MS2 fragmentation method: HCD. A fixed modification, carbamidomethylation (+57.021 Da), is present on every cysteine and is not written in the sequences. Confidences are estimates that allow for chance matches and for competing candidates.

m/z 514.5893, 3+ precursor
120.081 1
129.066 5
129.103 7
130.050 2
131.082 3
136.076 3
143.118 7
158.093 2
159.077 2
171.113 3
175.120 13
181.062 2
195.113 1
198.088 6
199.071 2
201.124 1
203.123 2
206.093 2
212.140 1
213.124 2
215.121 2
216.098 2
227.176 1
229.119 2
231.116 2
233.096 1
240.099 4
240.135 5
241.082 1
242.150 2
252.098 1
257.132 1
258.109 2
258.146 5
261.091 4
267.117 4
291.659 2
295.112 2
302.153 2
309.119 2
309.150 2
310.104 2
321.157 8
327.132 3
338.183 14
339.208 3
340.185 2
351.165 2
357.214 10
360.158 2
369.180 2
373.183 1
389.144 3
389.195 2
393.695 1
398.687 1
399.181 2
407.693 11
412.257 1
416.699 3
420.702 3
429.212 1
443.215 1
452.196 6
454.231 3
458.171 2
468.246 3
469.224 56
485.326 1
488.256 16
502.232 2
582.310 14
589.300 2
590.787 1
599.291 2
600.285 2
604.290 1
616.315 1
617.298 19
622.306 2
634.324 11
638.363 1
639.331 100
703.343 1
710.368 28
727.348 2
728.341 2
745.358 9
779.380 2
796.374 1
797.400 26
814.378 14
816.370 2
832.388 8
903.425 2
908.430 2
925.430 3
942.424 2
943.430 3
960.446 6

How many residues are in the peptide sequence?
13 residues in total.

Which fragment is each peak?
175.120 (y1 +R), 338.183 (y2 +Y), 469.224 (y3 +M), 582.310 (y4 +I), 291.659 (y4^2+), 639.331 (y5 +G), 710.368 (y6 +A), 797.400 (y7 +S), 258.146 (b2 +KE), 357.214 (b3 +V), 488.256 (b4 +M), 617.298 (b5 +E), 309.150 (b5^2+), 745.358 (b6 +Q), 373.183 (b6^2+), 832.388 (b7 +S), 416.699 (b7^2+), 903.425 (b8 +A), 960.446 (b9 +G), 158.093 (y1-NH3), 321.157 (y2-NH3), 452.196 (y3-NH3), 622.306 (y5-NH3), 908.430 (y8-NH3), 454.231 (y8-H2O^2+), 240.135 (b2-H2O), 339.208 (b3-H2O), 340.185 (b3-NH3), 599.291 (b5-H2O), 727.348 (b6-H2O), 814.378 (b7-H2O), 407.693 (b7-H2O^2+), 443.215 (b8-H2O^2+), 943.430 (b9-NH3), 589.300 (a5), 129.066 (int(AG)), 131.082 (int(SA-CO)), 143.118 (int(GI-CO)), 159.077 (int(SA)), 171.113 (int(GI)), 198.088 (int(QS-H2O)), 201.124 (int(EV-CO)), 203.123 (int(VM-CO)), 216.098 (int(QS)), 229.119 (int(EV)), 231.116 (int(VM)), 233.096 (int(ME-CO)), 240.099 (int(EQ-H2O)), 242.150 (int(AGI)), 258.109 (int(EQ)), 261.091 (int(ME)), 267.117 (int(MY-CO)), 295.112 (int(MY)), 302.153 (int(GIM)), 360.158 (int(EVM)), 136.076 (imm(Y))

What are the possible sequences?
KEVMEQSAGIMYR
Confidence in the match: 99%